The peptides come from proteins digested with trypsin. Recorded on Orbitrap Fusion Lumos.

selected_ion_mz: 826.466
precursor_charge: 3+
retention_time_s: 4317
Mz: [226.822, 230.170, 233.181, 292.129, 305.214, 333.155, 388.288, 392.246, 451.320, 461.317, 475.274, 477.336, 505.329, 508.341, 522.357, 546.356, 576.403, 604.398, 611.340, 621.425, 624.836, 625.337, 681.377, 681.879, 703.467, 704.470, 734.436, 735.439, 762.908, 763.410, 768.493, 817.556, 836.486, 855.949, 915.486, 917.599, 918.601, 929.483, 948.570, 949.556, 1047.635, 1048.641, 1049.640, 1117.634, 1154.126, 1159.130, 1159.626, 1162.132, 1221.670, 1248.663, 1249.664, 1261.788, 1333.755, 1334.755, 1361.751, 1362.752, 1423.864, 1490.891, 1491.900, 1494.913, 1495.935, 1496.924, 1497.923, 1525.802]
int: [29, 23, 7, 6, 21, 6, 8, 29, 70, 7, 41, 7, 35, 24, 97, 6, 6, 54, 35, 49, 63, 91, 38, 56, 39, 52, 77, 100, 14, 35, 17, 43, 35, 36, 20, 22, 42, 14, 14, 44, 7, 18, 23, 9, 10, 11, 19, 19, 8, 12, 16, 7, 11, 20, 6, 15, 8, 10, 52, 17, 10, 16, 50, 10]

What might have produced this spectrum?
[TMTpro]-RYPLDNGQLYQGFVAK[TMTpro]
Chance of being right: 99%
Next best: nothing close

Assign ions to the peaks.
y(2): 522.357
b(8)(2+) iso1: 625.337
y(1): 451.320
b(8)(2+): 624.836
b(9)(2+) iso1: 681.879
y(3)-NH3: 604.398
y(3): 621.425
b(5)(2+): 475.274
b(9)(2+): 681.377
y(2)-NH3: 505.329
whole tag: 305.214
y(4): 768.493
b(8) iso1: 1249.664
b(10)(2+): 762.908
b(8): 1248.663
a(9): 1333.755
b(1): 461.317
b(9): 1361.751
int. QGF: 333.155

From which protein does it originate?
2-oxoadipate dioxygenase/decarboxylase (Bd2420, Q6MKH3), residues 239 to 254.

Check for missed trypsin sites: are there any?
Yes, 1: after R1.

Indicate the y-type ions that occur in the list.
y1, y2, y3 and y4.